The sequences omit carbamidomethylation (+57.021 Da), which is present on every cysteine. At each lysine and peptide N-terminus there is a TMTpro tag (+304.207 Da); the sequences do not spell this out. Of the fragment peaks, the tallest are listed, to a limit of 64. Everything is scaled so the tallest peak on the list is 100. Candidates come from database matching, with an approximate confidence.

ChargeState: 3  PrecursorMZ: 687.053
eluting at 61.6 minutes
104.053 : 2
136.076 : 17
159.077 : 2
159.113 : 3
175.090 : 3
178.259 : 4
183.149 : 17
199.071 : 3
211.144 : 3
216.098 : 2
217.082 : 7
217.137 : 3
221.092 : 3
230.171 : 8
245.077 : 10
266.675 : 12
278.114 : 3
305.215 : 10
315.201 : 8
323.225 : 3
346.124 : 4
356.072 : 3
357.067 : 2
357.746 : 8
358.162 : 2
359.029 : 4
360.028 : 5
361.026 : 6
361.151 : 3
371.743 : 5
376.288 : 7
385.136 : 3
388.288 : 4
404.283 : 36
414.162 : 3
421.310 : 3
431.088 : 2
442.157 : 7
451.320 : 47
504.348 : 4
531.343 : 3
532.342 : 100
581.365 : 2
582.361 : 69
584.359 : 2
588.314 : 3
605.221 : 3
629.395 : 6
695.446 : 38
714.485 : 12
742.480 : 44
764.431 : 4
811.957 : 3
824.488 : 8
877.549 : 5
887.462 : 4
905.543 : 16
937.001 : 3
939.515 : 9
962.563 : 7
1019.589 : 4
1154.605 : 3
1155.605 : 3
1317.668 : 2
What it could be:
- VQPIYGGTN[Deamidated]EIMK: 0.99
Formula: C80[13C]14H153N17[15N]4O27S | Theoretical neutral mass: 2058.1317 Da | Intensity explained: 80% | Cleavages seen: 12 of 12 | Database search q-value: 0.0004 | Protein: Long-chain specific acyl-CoA dehydrogenase, mitochondrial (Acadl, P51174) | Protein positions: 407-419
Fragment matches: 451.320 = y1, 582.361 = y2, 695.446 = y3, 824.488 = y4, 939.515 = y5, 1154.605 = y8, 1317.668 = y9, 404.283 = b1, 532.342 = b2, 629.395 = b3, 742.480 = b4, 905.543 = b5, 962.563 = b6, 1019.589 = b7, 376.288 = a1, 504.348 = a2, 714.485 = a4, 877.549 = a5, 159.077 = GT internal, 183.149 = PI-CO internal, 199.071 = TN[Deamidated]-H2O internal, 211.144 = PI internal, 216.098 = GGT internal, 217.082 = TN[Deamidated] internal, 221.092 = YG internal, 245.077 = N[Deamidated]E internal, 278.114 = YGG internal, 346.124 = TN[Deamidated]E internal, 358.162 = N[Deamidated]EI internal, 104.053 = M immonium, 136.076 = Y immonium, 305.215 = cleaved tag, 1155.605 = y8 iso1

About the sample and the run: The sample analysed here came from Mus musculus. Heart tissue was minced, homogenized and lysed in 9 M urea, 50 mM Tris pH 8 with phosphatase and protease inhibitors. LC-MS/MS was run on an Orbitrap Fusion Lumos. Sample conditions: material: heart. Digestion of the proteins employed trypsin. Recorded with HCD fragmentation (instrument: Orbitrap Fusion Lumos).